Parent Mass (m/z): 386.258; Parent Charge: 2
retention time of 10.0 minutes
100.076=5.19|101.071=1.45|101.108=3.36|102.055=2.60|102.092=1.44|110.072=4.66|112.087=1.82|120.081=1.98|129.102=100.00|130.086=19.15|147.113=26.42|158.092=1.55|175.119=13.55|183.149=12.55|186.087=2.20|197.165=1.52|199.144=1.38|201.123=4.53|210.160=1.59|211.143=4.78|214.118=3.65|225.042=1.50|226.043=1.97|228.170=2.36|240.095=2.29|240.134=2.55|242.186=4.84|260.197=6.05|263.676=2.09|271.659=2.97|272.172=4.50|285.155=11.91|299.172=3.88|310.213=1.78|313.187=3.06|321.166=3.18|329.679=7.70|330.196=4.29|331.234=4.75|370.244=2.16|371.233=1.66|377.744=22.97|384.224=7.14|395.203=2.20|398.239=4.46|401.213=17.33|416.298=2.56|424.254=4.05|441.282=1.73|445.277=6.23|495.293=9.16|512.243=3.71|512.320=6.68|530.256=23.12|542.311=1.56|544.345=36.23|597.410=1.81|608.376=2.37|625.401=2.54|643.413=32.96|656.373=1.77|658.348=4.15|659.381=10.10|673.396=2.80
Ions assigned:
  101.11 a1
  129.10 y1-H2O
  130.09 y1-NH3
  147.11 y1
  210.16 b2-H2O
  211.14 b2-NH3
  228.17 b2
  242.19 y2-H2O
  260.20 y2
  285.16 int. VNA
  299.17 int. NAL
  310.21 b3-NH3
  313.19 int. VVN
  331.23 y3
  377.74 p-NH3++
  384.22 int. VVNA
  398.24 int. VNAL
  424.25 b4-NH3
  441.28 b4
  445.28 y4
  495.29 b5-NH3
  512.32 b5
  544.35 y5
  597.41 a6
  608.38 b6-NH3
  625.40 b6
  643.41 y6
Proposed sequence: KVVNALK, confident
Modifications: none
Elemental formula: C35H66N10O9
Calculated mass: 770.5014 Da
Intensity explained: 67%
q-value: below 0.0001
Neutral mass: 770.501 Da

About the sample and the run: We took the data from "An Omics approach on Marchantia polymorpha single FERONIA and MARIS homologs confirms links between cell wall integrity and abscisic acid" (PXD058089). The sample was sourced from Marchantia polymorpha. Experimental condition: run type: fraction series; material: thallus with rhizoids; pooled conditions: Tak-1, Tak-2, Mpfer-1, Mpmri-1; extract: strong cation exchange fractionation; fraction: SCX fraction 8. The peptides result from digestion with trypsin. Run on Q Exactive Plus, fragmented with HCD.